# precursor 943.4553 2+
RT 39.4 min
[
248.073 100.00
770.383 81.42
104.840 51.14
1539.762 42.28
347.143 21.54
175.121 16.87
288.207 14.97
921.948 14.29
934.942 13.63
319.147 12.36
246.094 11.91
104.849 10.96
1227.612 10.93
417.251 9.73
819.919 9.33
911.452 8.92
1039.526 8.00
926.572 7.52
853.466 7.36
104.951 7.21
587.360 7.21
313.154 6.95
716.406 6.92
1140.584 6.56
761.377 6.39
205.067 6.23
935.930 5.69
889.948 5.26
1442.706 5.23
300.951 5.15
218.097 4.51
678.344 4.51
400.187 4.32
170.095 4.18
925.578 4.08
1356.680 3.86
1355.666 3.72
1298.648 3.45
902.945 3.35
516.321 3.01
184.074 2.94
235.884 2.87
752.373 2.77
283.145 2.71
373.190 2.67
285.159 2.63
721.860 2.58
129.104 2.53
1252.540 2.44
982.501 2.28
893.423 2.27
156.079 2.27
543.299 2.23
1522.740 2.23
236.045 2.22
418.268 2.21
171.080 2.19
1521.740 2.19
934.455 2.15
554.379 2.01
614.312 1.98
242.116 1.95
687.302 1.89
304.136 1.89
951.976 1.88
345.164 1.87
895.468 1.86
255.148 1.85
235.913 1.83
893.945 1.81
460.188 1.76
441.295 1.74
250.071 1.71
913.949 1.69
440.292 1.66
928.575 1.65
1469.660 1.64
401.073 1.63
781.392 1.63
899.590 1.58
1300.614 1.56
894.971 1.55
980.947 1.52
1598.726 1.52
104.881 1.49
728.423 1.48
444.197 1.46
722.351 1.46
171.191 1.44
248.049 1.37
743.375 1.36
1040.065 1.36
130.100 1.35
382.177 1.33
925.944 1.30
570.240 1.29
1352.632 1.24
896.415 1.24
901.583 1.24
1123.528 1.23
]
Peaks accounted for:
* 175.12 = y1
* 288.21 = y2
* 417.25 = y3
* 516.32 = y4
* 587.36 = y5
* 716.41 = y6
* 853.47 = y7
* 982.50 = y8
* 1039.53 = y9
* 1140.58 = y10
* 1227.61 = y11
* 614.31 = y11²⁺
* 1298.65 = y12
* 1355.67 = y13
* 678.34 = y13²⁺
* 1442.71 = y14
* 721.86 = y14²⁺
* 1539.76 = y15
* 770.38 = y15²⁺
* 819.92 = y16²⁺
* 893.42 = y17²⁺
* 248.07 = b2
* 347.14 = b3
* 444.20 = b4
* 1469.66 = b15
* 1521.74 = y15-H2O
* 1522.74 = y15-NH3
* 761.38 = y15-H2O²⁺
* 184.07 = b2-CH4SO
* 283.15 = b3-CH4SO
* 570.24 = b6-H2O
* 319.15 = a3
* 911.45 = prec-CH4SO²⁺
* 934.46 = prec-H2O²⁺
* 934.94 = prec-NH3²⁺
* 242.12 = internal PSG
* 313.15 = internal PSGA
* 400.19 = internal PSGAS
* 1356.68 = y13 iso1
Peptide matches:
  [+43.0058]-GM[+15.9949]VPSGASTGEHEAVELR (very likely)
PTMs: carbamylation on the N-terminus and oxidation on M2; Elemental formula: C76H124N24O30S; Theoretical neutral mass: 1884.8636 Da; Share of listed intensity explained: 66%; Bond coverage: 17 of 17; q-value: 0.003; Neutral mass: 1884.896 Da; Order not shown by the fragments: none

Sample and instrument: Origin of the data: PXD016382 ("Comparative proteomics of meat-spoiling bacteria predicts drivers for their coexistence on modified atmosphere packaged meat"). Enzymatic digestion was performed using trypsin. Instrument and fragmentation method: Q Exactive HF-X, HCD.